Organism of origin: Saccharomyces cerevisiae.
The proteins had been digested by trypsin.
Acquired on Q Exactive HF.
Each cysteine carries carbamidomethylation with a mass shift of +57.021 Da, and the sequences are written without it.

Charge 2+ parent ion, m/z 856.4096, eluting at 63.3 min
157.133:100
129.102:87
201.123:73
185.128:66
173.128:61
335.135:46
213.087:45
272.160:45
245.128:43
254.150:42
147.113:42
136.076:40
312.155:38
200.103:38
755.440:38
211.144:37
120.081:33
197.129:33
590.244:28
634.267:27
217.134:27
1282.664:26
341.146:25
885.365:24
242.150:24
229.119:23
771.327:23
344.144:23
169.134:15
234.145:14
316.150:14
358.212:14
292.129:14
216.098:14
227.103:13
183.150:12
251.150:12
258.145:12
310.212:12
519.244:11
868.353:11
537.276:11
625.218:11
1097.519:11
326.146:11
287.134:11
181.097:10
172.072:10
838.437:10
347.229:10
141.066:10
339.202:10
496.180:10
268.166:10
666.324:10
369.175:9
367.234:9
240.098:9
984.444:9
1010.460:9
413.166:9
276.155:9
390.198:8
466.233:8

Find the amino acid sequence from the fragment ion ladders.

With m/z 856.4096 and charge 2+, the precursor has a neutral mass of 1710.805 Da.

y ladder from the C-terminus, baseline water + proton = 19.018:
y1 147.113: +128.095 = K
y2 276.155: +129.042 = E
y3 390.198: +114.043 = N
y4 519.244: +129.046 = E
y5 634.267: +115.023 = D
y6 771.327: +137.060 = H
y7 885.365: +114.038 = N
y8 984.444: +99.079 = V
y9 1097.519: +113.075 = L/I
The last y ion falls 614.29 short of MH+, which corresponds to an unassigned stretch

Series: b; read from: N-terminus; start: a proton (1.007):
b2 185.128: +184.121 = a gap that fits A + L/I (order open)
b3 272.160: +87.032 = S

From b 272.160, y 1097.519 and the neutral mass: 343.14 = an unassigned stretch

These singly charged ions give only part of the sequence: <gap 184.121>S<gap 343.14>LVNHDENEK. Leu and Ile weigh the same, so both are written L.

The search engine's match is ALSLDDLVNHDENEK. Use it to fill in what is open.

AL accounts for the 184.121 gap (calc. 184.121).
LDD accounts for the 343.14 gap (calc. 343.138).
Its calculated mass is 1710.806 Da, and the precursor gives 1710.805.

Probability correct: 99%
Peak identities: 129.102 y1-H2O, 147.113 y1, 157.133 a2, 185.128 b2, 254.150 b3-H2O, 258.145 y2-H2O, 272.160 b3, 276.155 y2, 316.150 internal SLD, 344.144 internal LDD, 367.234 b4-H2O, 390.198 y3, 496.180 internal NHDE, 519.244 y4, 634.267 y5, 771.327 y6, 885.365 y7, 984.444 y8, 1097.519 y9
Probably co-isolated: ASGIAHEISSTAQLLSK/2 at m/z 856.96, with 216.098 b3, 234.145 y2, 347.229 y3, 537.276 b6, 666.324 b7